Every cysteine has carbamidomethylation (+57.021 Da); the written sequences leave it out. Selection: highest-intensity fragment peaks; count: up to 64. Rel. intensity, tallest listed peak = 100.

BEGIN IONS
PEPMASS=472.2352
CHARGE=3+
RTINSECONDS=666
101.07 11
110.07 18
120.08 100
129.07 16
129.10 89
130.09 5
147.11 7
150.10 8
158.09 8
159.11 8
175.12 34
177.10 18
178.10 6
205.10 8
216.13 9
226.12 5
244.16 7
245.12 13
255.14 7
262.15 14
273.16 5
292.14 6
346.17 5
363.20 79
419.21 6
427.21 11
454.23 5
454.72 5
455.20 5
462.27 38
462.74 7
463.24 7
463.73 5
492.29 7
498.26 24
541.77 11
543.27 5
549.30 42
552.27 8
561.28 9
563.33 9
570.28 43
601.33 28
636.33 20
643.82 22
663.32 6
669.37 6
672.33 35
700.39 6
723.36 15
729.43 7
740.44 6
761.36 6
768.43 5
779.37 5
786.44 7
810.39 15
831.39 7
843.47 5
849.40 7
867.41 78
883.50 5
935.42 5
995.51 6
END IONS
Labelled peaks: y1 +R = 175.12, y2 +S = 262.15, y3 +T = 363.20, y4 +V = 462.27, y5 +S = 549.30, y6 +S = 636.33, y7 +S = 723.36, y8 +S = 810.39, y9 +G = 867.41, y10 +K = 995.51, y10^2+ = 498.26, y11^2+ +S = 541.77, y12^2+ +G = 570.28, y13^2+ +F = 643.82, y14^2+ +G = 672.33, b2 +AG = 129.07, b9 = 779.37, y1-NH3 = 158.09, y2-NH3 = 245.12, y3-NH3 = 346.17, y9-H2O = 849.40, y12-H2O^2+ = 561.28, y14-H2O^2+ = 663.32, b9-H2O = 761.36, b11-H2O = 935.42, a2 = 101.07, int. GF-CO = 177.10, int. GF = 205.10, int. SK = 216.13, int. GSK-H2O = 255.14, int. GSK = 273.16, imm F = 120.08
Candidate sequences:
- AGFGSKGSSSSVTSR	0.99
Mods: none | Formula: C57H95N19O23 | Monoisotopic mass: 1413.6848 Da | Precursor error: -0.7 ppm | Share of listed intensity explained: 69% | Bond coverage: 14 of 14 | Taxon: Homo sapiens

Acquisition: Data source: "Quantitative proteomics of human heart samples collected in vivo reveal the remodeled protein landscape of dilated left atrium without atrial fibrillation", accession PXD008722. The analysed material came from Homo sapiens. Recorded for this sample: material: right atrium biopsy; clinical group: mitral valve regurgitation; fraction: 3. The protease here was trypsin. Fragmentation: HCD; instrument: Q Exactive.